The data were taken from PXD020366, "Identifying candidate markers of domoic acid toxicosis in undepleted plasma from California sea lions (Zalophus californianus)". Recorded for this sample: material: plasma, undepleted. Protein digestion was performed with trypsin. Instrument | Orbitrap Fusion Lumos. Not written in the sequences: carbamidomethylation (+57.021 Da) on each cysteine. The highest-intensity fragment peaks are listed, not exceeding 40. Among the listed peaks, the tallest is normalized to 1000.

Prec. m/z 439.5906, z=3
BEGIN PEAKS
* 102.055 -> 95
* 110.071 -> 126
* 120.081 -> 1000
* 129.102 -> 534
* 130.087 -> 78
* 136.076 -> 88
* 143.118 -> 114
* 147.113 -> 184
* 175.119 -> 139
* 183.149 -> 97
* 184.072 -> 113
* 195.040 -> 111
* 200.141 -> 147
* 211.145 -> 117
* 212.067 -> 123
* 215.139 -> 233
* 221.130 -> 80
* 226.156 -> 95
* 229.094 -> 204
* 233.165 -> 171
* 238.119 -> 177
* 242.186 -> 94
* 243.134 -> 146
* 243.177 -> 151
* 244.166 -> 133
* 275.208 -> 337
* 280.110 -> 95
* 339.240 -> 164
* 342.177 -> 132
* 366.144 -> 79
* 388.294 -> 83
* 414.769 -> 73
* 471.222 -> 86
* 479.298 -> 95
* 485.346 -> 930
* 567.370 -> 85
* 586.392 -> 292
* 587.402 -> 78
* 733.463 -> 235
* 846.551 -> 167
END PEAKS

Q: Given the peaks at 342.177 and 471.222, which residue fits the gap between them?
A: gap=129.045; residue=glutamate (E); residue mass=129.043

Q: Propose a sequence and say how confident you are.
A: NNLELFTPLKK
ID confidence: confident

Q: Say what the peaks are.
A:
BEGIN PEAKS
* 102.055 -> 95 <imm E>
* 110.071 -> 126 <?>
* 120.081 -> 1000 <imm F>
* 129.102 -> 534 <y1-H2O>
* 130.087 -> 78 <y1-NH3>
* 136.076 -> 88 <?>
* 143.118 -> 114 <?>
* 147.113 -> 184 <y1>
* 175.119 -> 139 <?>
* 183.149 -> 97 <PL-CO internal>
* 184.072 -> 113 <?>
* 195.040 -> 111 <?>
* 200.141 -> 147 <?>
* 211.145 -> 117 <PL internal>
* 212.067 -> 123 <b2-NH3>
* 215.139 -> 233 <LE-CO internal>
* 221.130 -> 80 <?>
* 226.156 -> 95 <?>
* 229.094 -> 204 <b2>
* 233.165 -> 171 <?>
* 238.119 -> 177 <?>
* 242.186 -> 94 <LK internal>
* 243.134 -> 146 <LE internal>
* 243.177 -> 151 <y4^2>
* 244.166 -> 133 <?>
* 275.208 -> 337 <y2>
* 280.110 -> 95 <?>
* 339.240 -> 164 <PLK internal>
* 342.177 -> 132 <b3>
* 366.144 -> 79 <?>
* 388.294 -> 83 <y3>
* 414.769 -> 73 <y7-H2O^2>
* 471.222 -> 86 <b4>
* 479.298 -> 95 <y8-H2O^2>
* 485.346 -> 930 <y4>
* 567.370 -> 85 <?>
* 586.392 -> 292 <y5>
* 587.402 -> 78 <?>
* 733.463 -> 235 <y6>
* 846.551 -> 167 <y7>
END PEAKS

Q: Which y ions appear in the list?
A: y1, y2, y3, y4, y5, y6 and y7.

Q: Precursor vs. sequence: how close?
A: Against the calculated m/z of 439.5906, the error is 0.0 ppm.

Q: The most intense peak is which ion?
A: m/z 120.081: imm F, the immonium ion of phenylalanine.